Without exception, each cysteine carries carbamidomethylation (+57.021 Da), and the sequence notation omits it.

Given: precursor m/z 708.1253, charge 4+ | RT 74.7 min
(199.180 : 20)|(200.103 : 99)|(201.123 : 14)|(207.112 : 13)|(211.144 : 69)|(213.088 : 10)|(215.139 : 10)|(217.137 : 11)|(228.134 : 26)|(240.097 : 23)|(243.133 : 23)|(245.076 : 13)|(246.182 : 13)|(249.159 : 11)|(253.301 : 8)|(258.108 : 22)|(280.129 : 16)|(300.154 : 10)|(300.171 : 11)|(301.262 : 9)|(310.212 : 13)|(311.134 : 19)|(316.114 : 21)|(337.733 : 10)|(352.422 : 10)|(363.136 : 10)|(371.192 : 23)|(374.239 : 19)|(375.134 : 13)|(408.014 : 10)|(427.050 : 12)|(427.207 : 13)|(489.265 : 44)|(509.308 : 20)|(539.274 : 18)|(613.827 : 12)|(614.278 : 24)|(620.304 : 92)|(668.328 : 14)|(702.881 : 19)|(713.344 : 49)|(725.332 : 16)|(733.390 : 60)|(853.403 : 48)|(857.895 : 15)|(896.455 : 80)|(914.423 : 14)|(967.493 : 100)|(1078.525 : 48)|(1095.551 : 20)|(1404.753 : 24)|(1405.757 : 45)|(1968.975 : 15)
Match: AQVDEAVASLIEQAPLVQAYLMDQVK
Chance of being right: 0.90
Modified residues: none
Monoisotopic mass: 2828.4630 Da
Error: +3.2 ppm
Backbone bonds with an ion: 12 of 25
Explained peaks: 200.103 (b2+) | 201.123 (SL internal) | 211.144 (PL internal) | 215.139 (IE-CO internal) | 228.134 (QV internal) | 240.097 (EQ-H2O internal) | 243.133 (IE internal) | 245.076 (DE internal) | 246.182 (y2+) | 258.108 (EQ internal) | 300.154 (EAV internal) | 310.212 (PLV internal) | 316.114 (DEA internal) | 371.192 (IEQ internal) | 374.239 (y3+) | 375.134 (MDQ internal) | 489.265 (y4+) | 509.308 (PLVQA internal) | 539.274 (y9-H2O++) | 614.278 (b6+) | 620.304 (y5+) | 702.881 (y12++) | 713.344 (b7+) | 733.390 (y6+) | 853.403 (b9-H2O+) | 896.455 (y7+) | 967.493 (y8+) | 1078.525 (y9-NH3+) | 1095.551 (y9+) | 1404.753 (y12+)

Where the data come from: Sample details: organism: SEM1b microbial consortium (Ruminiclostridium thermocellum, Coprothermobacter proteolyticus, Methanothermobacter thermautotrophicus and others); material: cells from culture; medium: spruce cellulose medium; time: 13 h. The digest was prepared with trypsin. These are HCD spectra acquired on Q Exactive.